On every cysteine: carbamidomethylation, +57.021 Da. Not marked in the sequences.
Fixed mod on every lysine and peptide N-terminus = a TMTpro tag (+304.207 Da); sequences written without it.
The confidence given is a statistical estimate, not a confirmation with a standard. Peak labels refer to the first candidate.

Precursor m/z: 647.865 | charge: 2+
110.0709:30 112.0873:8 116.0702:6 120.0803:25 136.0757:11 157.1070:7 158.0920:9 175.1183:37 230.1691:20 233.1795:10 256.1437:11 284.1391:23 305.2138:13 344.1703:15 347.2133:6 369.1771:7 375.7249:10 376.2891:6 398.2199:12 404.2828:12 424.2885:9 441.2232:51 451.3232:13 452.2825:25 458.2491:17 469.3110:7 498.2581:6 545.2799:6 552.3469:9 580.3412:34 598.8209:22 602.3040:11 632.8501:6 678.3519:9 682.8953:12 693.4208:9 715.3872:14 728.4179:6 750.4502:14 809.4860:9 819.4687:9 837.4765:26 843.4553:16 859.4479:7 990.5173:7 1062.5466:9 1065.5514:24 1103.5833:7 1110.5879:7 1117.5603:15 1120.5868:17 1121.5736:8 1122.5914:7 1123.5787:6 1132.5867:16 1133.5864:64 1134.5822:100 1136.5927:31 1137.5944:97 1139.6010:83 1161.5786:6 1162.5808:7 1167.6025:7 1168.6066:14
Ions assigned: y3-NH3 at 441.2232; y1 at 175.1183; b2 at 580.3412; b5 at 837.4765; imm F at 120.0803; b1 at 452.2825; y3 at 458.2491; y7 at 843.4553; y2-NH3 at 344.1703; y6 at 715.3872; b4 at 750.4502; intact tag at 305.2138; y5 at 602.3040; a5 at 809.4860; y1-NH3 at 158.0920; b3 at 693.4208; a1 at 424.2885; b5-H2O at 819.4687; a2 at 552.3469; imm R-NH3 at 112.0873; b7-NH3 at 1103.5833; y1-H2O at 157.1070; y4 at 545.2799
Candidate: FQLGSPWR
ID confidence: low
Not ruled out: FQIGSPWR, low
Precursor neutral mass: 1293.715 Da

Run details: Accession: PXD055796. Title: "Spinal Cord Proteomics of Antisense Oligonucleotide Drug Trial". This sample is of Homo sapiens origin. Proteolysis was carried out with trypsin. Fragmentation: HCD; instrument: Orbitrap Astral.